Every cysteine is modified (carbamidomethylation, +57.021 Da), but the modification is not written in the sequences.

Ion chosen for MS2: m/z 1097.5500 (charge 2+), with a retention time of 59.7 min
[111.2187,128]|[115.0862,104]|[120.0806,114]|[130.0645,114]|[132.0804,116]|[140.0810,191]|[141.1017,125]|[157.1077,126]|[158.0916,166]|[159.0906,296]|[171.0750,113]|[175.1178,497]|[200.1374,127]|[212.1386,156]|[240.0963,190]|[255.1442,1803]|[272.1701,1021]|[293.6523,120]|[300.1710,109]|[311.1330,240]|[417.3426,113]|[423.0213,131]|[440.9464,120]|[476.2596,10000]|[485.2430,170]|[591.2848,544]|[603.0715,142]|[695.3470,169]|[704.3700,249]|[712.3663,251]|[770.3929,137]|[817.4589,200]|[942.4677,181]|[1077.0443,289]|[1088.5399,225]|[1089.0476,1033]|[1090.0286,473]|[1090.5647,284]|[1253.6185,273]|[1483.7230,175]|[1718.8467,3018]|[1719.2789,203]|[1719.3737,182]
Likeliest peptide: (+43.01)-QTMAANAQKN(+0.98)KFLIDGFPR 0.35; or (+43.01)-QTMAANAQ(+0.98)KNKFLIDGFPR 0.25; or (+43.01)-QTMAAN(+0.98)AQKNKFLIDGFPR 0.20; or (+43.01)-Q(+0.98)TMAANAQKNKFLIDGFPR 0.05
Source protein: UMP-CMP kinase (CMPK1, P30085)
Fragment assignments (first sequence): imm(F) 120.0806, y1-18 157.1077, y1-17 158.0916, y1 175.1178, y2-17 255.1442, y2 272.1701, y4 476.2596, y5 591.2848, y6 704.3700, y7 817.4589, precursor-18^2 1088.5399, precursor-17^2 1089.0476, b15 1718.8467

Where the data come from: The sample under study is from Homo sapiens. Fragmentation method: HCD.